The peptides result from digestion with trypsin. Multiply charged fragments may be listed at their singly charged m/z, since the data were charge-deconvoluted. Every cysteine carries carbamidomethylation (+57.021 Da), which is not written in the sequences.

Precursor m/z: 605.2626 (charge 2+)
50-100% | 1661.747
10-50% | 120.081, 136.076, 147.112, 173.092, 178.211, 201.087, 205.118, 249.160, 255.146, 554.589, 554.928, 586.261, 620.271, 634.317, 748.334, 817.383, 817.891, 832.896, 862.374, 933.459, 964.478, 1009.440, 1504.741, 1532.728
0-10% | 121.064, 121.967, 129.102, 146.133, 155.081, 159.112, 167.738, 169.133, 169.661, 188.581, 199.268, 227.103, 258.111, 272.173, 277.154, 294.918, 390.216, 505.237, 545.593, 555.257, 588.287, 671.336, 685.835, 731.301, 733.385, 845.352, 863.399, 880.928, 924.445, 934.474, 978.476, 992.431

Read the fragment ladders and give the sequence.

The precursor sits at m/z 605.2626 with charge 2+, so the neutral mass is 1208.511 Da.

y ladder from the C-terminus, baseline water + proton = 19.018:
y1 147.112: +128.094 = K
y3 390.216: +243.104 = a gap, perhaps D + K, or D + Q, or E + N, or G + W
y4 505.237: +115.021 = D
y5 620.271: +115.034 = D
y6 748.334: +128.063 = Q
y7 862.374: +114.040 = N
y8 1009.440: +147.066 = F
The whole peptide (MH+) lies 200.08 above the last y ion, matching a gap, perhaps A + E

Result: [200.08]FNQDD[243.104]K, incomplete where a mass is shown.

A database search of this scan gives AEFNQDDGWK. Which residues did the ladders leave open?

- AE: calculated 200.080, observed 200.08
- GW: calculated 243.101, observed 243.104
Its calculated mass is 1208.510 Da, and the precursor gives 1208.511.

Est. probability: 99%
Explained peaks:
| m/z | ion |
|---|---|
| 1009.440 | y_8 |
| 201.087 | b_2 |
| 862.374 | y_7 |
| 173.092 | a_2 |
| 120.081 | imm(F) |
| 147.112 | y_1 |
| 620.271 | y_5 |
| 748.334 | y_6 |
| 505.237 | y_4 |
| 129.102 | y_1-H2O |
| 845.352 | y_7-NH3 |
| 390.216 | y_3 |
| 731.301 | y_6-NH3 |